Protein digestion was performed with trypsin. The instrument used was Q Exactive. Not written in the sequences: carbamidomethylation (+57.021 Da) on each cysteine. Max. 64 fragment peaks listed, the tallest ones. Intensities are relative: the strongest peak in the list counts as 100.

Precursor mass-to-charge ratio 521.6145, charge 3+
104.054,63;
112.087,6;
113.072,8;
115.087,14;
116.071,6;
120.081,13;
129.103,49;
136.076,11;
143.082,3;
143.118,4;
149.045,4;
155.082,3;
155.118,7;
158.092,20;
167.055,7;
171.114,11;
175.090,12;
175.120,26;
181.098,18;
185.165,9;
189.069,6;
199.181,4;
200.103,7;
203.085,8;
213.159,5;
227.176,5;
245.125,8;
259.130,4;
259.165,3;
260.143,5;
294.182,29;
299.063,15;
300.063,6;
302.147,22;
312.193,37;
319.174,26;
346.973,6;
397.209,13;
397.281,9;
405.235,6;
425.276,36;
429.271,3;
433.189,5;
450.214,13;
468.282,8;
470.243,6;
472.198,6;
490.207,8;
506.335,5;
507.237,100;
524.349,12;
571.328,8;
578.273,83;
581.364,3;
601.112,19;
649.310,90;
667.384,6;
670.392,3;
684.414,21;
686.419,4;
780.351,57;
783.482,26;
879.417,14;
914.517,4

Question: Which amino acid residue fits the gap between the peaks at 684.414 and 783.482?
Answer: Measured gap 99.068 versus residue mass 99.068: a match to valine (V).

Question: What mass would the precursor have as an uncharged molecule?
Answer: 1561.822 Da, the result of (m/z minus 1.00728) times 3.

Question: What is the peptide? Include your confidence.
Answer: MKPTLLVMAAGMGSR (confidence 0.98)

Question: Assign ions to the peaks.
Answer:
175.120: y1
319.174: y3
450.214: y4
507.237: y5
578.273: y6
649.310: y7
780.351: y8
879.417: y9
260.143: b2
571.328: b5
684.414: b6
783.482: b7
914.517: b8
158.092: y1-NH3
245.125: y2-NH3
302.147: y3-NH3
433.189: y4-NH3
490.207: y5-NH3
667.384: b6-NH3
115.087: int AA-CO
143.082: int AA
175.090: int MA-CO
185.165: int LV-CO
189.069: int GM
199.181: int LL-CO
200.103: int AAG
203.085: int MA
213.159: int LV
227.176: int LL
294.182: int PTL-H2O
312.193: int PTL
425.276: int PTLL
524.349: int PTLLV
104.054: immonium M
112.087: immonium R-NH3

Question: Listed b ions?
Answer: b2, b5, b6, b7 and b8.

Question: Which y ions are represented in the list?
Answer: y1, y3, y4, y5, y6, y7, y8 and y9.

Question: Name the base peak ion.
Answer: The signal at m/z 507.237 is annotated y5: the last 5 residues (GMGSR), charge 1+.

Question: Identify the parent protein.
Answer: Nucleotidyl transferase domain-containing protein (FUT82_15020, A0A0B7GYW3, Treponema phagedenis), residues 1 to 15.